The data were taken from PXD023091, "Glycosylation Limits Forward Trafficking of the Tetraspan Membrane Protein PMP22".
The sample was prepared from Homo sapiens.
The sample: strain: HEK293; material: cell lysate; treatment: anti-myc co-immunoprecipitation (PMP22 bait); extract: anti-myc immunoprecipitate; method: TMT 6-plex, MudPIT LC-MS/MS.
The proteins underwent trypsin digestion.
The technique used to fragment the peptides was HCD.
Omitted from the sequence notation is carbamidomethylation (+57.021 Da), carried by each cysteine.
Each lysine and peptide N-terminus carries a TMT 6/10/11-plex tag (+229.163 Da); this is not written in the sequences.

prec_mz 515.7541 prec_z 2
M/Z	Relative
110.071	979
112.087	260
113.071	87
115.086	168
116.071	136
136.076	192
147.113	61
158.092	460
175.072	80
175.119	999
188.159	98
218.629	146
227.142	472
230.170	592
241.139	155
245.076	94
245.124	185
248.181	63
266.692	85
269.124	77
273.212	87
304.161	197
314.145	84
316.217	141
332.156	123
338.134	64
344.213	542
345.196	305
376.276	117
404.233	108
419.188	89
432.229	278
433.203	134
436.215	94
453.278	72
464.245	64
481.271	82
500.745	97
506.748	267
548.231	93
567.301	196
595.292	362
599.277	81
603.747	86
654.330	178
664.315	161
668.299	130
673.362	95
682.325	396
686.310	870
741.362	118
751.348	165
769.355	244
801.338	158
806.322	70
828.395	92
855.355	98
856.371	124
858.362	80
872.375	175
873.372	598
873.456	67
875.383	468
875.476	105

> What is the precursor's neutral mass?
1029.494 Da. Working: subtract the proton mass 1.00728 from the m/z, then multiply by 2.

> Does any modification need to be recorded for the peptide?
Nope.

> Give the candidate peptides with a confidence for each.
DSYSSSR, 0.99

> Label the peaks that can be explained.
175.119 [y1], 436.215 [y4], 599.277 [y5], 686.310 [y6], 345.196 [b1], 432.229 [b2], 595.292 [b3], 682.325 [b4], 769.355 [b5], 158.092 [y1-17], 245.124 [y2-17], 332.156 [y3-17], 419.188 [y4-17], 668.299 [y6-18], 664.315 [b4-18], 751.348 [b5-18], 404.233 [a2], 567.301 [a3], 654.330 [a4], 741.362 [a5], 506.748 [parent-18^2], 175.072 [internal-SS], 338.134 [internal-SYS], 112.087 [Imm-R-17], 136.076 [Imm-Y], 230.170 [intact tag]

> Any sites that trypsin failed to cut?
Count: 0.

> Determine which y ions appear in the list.
y1, y4, y5 and y6.

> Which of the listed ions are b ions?
b1, b2, b3, b4 and b5.